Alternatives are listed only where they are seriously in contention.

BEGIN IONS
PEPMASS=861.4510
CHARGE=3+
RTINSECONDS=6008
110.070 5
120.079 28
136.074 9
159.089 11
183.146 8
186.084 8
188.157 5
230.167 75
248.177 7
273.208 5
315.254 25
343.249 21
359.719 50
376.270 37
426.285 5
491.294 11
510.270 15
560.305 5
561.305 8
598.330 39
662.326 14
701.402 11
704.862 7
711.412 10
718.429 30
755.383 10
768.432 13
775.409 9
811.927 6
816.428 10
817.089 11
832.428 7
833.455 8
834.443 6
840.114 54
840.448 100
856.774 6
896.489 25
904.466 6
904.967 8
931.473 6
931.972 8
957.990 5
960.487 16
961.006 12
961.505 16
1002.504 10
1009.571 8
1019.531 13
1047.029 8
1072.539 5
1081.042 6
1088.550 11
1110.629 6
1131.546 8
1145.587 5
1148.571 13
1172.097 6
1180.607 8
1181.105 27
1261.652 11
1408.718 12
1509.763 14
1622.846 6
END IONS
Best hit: [TMT6plex]-LM[Oxidation]GDLGQLTFLEWDARDK[TMT6plex]
Conf.: very strong, 99%
Precursor mass error: -11.8 ppm
Share of listed intensity explained: 83%
Backbone bonds with an ion: 15 of 17
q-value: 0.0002
From protein: NADH dehydrogenase [ubiquinone] 1 alpha subcomplex subunit 9, mitochondrial (Ndufa9, Q9DC69)
Residues whose order the peaks leave open: G3-D4, A15-R16
Labelled peaks: 376.270 = y(1)+; 491.294 = y(2)+; 718.429 = y(4)+; 359.719 = y(4)++; 833.455 = y(5)+; 1019.531 = y(6)+; 510.270 = y(6)++; 1148.571 = y(7)+; 1261.652 = y(8)+; 1408.718 = y(9)+; 704.862 = y(9)++; 1509.763 = y(10)+; 755.383 = y(10)++; 1622.846 = y(11)+; 811.927 = y(11)++; 904.466 = y(13)++; 961.006 = y(14)++; 1047.029 = y(16)++; 343.249 = b(1)+; 662.326 = b(4)+; 775.409 = b(5)+; 832.428 = b(6)+; 960.487 = b(7)+; 701.402 = y(4)-NH3+; 816.428 = y(5)-NH3+; 1002.504 = y(6)-NH3+; 1131.546 = y(7)-NH3+; 426.285 = b(2)-CH4SO+; 598.330 = b(4)-CH4SO+; 711.412 = b(5)-CH4SO+; 768.432 = b(6)-CH4SO+; 896.489 = b(7)-CH4SO+; 1009.571 = b(8)-CH4SO+; 315.254 = a(1)+; 840.114 = parent-CH4SO+++; 186.084 = internal GQ; 120.079 = imm F; 159.089 = imm W; 230.167 = tag ion; 840.448 = parent-CH4SO+++ iso1; 904.967 = y(13)++ iso1; 961.505 = y(14)++ iso1

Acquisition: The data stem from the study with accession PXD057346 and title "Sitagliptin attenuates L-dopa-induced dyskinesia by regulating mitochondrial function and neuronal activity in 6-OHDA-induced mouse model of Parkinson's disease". The biological source of the sample is Mus musculus. Recorded for this sample: run type: fraction series; material: striatum; mixed conditions: vehicle + L-dopa and sitagliptin + L-dopa; fraction: fraction 09. The peptides result from digestion with trypsin. The spectra come from Orbitrap Exploris 240, and fragmentation was by HCD.